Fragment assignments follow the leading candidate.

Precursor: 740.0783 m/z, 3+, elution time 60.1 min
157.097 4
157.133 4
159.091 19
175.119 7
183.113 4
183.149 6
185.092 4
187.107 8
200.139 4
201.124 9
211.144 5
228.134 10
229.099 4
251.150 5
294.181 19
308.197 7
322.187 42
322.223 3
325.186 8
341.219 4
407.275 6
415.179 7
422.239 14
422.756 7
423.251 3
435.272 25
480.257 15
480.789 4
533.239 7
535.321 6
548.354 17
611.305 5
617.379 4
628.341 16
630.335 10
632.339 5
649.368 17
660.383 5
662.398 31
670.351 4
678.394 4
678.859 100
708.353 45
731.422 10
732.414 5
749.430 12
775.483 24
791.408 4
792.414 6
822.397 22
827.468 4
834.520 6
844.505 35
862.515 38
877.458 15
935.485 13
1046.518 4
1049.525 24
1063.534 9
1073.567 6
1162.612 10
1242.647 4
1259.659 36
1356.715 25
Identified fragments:
| m/z | ion |
|---|---|
| 157.10 | internal SP-CO |
| 157.13 | a2 |
| 159.09 | imm W |
| 183.11 | internal LS-H2O |
| 183.15 | internal PL-CO |
| 185.09 | internal SP |
| 200.14 | internal LN-CO |
| 201.12 | internal LS |
| 211.14 | internal PL |
| 228.13 | internal LN |
| 229.10 | internal PM |
| 251.15 | internal HI |
| 294.18 | y2 |
| 308.20 | internal PPL |
| 322.19 | b3 |
| 325.19 | internal PLN |
| 341.22 | internal ILN |
| 407.28 | a4 |
| 415.18 | internal PMW |
| 422.24 | internal PPLN |
| 422.76 | b8-H2O++ |
| 423.25 | b8-NH3++ |
| 435.27 | b4 |
| 480.26 | y3 |
| 535.32 | internal PPLNL |
| 548.35 | b5 |
| 611.31 | y4 |
| 630.34 | y10++ |
| 649.37 | internal PPLNLN |
| 662.40 | b6 |
| 670.35 | y11-NH3++ |
| 678.86 | y11++ |
| 708.35 | y5 |
| 775.48 | b7 |
| 822.40 | y6 |
| 834.52 | a8 |
| 844.51 | b8-H2O |
| 862.52 | b8 |
| 935.49 | y7 |
| 1049.53 | y8 |
| 1162.61 | y9 |
| 1259.66 | y10 |
| 1356.72 | y11 |
Sequences that fit:
- IAHILNLSPPLNLNPMWFK [99%]
Modifications: none
Elemental formula: C106H164N26O24S
Monoisotopic mass: 2217.2133 Da
Error: -0.1 ppm
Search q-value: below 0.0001
Source protein: Hydroxysteroid dehydrogenase-like protein 2 (HSDL2, A0A8C0SQF5)
Residues: 349-367
Order taken from the database: I1-H3, F18-K19

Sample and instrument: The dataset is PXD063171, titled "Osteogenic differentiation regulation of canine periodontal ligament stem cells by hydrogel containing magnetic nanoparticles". organism=Canis lupus lupus. Recorded for this sample: material: periodontal ligament stem cells. The peptides come from proteins digested with trypsin. Acquisition instrument: Q Exactive.